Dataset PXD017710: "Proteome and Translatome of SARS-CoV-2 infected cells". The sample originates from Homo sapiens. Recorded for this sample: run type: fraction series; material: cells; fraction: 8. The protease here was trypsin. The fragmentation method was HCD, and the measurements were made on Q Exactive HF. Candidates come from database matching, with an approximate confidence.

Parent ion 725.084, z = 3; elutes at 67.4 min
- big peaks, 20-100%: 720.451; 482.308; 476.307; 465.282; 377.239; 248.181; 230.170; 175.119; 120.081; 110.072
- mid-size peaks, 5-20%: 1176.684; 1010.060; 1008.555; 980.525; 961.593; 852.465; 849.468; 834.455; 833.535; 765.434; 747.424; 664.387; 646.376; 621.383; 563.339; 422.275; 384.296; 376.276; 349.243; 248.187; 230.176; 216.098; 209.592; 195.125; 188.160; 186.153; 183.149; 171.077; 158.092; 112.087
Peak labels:
175.119  y1
482.308  y4
849.468  y15(2+)
377.239  b1
476.307  b2
563.339  b3
664.387  b4
765.434  b5
852.465  b6
980.525  b7
158.092  y1-17
465.282  y4-17
621.383  y5-17
720.451  y6-17
833.535  y7-17
961.593  y8-17
1176.684  y10-17
646.376  b4-18
747.424  b5-18
834.455  b6-18
349.243  a1
216.098  int SQ
112.087  R-17 immonium
120.081  F immonium
230.170  whole tag
Suggested sequence: (+229.16)-FVSTTSQNTQLVRPPIR (0.99)
Formula: C93[13C]4H162N27[15N]O28; Matched intensity: 72%; Bond coverage: 9 of 16; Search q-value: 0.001; From protein: Cytoskeleton-associated protein 2 (CKAP2, Q8WWK9); Neutral mass: 2172.230 Da; Order not shown by the fragments: N8-R13, P14-I16